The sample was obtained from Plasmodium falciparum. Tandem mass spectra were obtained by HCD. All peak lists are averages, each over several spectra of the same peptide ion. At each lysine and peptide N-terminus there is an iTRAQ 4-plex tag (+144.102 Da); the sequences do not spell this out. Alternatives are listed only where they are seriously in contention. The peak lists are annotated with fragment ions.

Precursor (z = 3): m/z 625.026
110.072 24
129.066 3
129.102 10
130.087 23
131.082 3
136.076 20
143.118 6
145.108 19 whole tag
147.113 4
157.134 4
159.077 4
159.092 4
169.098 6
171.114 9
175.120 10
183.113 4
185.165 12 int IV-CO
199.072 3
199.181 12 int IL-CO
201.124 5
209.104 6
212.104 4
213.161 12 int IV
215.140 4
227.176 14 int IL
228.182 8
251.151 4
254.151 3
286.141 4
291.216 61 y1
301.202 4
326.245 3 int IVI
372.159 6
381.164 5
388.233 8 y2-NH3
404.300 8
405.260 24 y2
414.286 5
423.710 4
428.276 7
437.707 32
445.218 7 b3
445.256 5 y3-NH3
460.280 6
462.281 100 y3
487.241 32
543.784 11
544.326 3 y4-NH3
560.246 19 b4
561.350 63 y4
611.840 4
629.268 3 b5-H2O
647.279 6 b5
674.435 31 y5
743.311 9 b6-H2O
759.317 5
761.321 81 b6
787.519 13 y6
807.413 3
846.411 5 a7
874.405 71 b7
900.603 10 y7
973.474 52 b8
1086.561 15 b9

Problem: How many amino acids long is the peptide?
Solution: The peptide has 15 residues.

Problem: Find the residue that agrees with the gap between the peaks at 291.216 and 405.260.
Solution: The difference is 114.044, which corresponds to asparagine (N), residue mass 114.043.

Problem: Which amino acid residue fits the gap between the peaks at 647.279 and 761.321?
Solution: A residue mass of 114.043, that of asparagine (N), matches the observed gap of 114.042.

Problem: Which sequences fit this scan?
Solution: {"DNADSNIVILLVGNK": "very high, 99%"}

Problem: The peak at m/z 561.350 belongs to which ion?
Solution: The peak at m/z 561.350 is the ion y4, which here means the last 4 residues (VGNK), charge 1+.

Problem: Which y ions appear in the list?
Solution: y1, y2, y3, y4, y5, y6 and y7.

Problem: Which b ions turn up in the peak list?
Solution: b3, b4, b5, b6, b7, b8 and b9.